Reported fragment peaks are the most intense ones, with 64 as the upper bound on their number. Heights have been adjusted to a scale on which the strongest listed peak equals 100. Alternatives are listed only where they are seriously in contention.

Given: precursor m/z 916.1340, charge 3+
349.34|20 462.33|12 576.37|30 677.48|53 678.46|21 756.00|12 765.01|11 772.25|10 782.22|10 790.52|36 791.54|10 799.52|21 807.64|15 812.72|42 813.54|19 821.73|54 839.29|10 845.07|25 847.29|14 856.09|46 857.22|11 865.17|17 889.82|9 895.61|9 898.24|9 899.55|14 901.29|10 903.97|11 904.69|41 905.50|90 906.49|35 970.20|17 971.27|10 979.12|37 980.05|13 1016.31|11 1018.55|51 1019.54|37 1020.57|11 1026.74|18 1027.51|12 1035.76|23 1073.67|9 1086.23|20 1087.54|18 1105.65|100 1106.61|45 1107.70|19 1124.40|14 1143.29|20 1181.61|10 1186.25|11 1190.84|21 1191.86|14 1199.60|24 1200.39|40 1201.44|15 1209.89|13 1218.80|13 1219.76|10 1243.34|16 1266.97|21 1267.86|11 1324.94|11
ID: VDGGGNTDTLKLEGGNLSLDLTNISSR
How sure: firm, 99%
Alternative assignments: none
Formula: C113H192N34O45
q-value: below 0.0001
Observed mass: 2745.380 Da
Fragment matches: 349.34: y3; 462.33: y4; 576.37: y5; 677.48: y6; 678.46: y6 isotope; 756.00: b16-H2O++; 765.01: b16++; 790.52: y7; 791.54: y7 isotope; 821.73: b17++; 845.07: y16++ or y25+++; 856.09: b18-H2O++; 865.17: b18++; 905.50: y8; 906.49: y8 isotope; 970.20: b20-H2O++; 979.12: b20++; 1016.31: y19++; 1018.55: y9; 1019.54: y9 isotope; 1026.74: b21-H2O++; 1035.76: b21++; 1073.67: y20++; 1086.23: b22++; 1105.65: y10; 1106.61: y10 isotope; 1124.40: y21++; 1143.29: b23++; 1190.84: b24-H2O++; 1199.60: b24++; 1209.89: y23++; 1218.80: y11; 1219.76: y11 isotope; 1243.34: b25++; 1266.97: y25++

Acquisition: Species listed for the study: Bathymodiolus thermophilus and Bathymodiolus azoricus. Digested with trypsin. Fragment masses are of low resolution, good to about 0.5 m/z.